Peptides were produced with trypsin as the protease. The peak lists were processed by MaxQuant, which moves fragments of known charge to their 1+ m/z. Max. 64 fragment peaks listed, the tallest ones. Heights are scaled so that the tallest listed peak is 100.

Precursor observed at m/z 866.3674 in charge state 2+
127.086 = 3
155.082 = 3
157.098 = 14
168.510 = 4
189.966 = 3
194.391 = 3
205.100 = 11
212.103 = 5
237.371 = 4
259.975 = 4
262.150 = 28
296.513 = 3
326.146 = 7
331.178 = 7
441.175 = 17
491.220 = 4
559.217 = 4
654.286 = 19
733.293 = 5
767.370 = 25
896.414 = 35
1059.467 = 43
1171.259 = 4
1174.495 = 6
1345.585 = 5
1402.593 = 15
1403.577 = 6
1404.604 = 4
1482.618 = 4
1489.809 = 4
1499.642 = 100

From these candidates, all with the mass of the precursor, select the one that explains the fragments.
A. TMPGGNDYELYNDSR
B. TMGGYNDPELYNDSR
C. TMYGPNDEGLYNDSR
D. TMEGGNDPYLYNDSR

The answer is A.

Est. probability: 0.99
Peaks accounted for: 127.086 = internal PG-CO; 155.082 = internal PG; 205.100 = a2; 212.103 = internal PGG; 262.150 = y2; 326.146 = internal PGGN; 441.175 = internal PGGND; 491.220 = y4; 654.286 = y5; 767.370 = y6; 896.414 = y7; 1059.467 = y8; 1174.495 = y9; 1345.585 = y11; 1402.593 = y12; 1482.618 = y13-NH3; 1499.642 = y13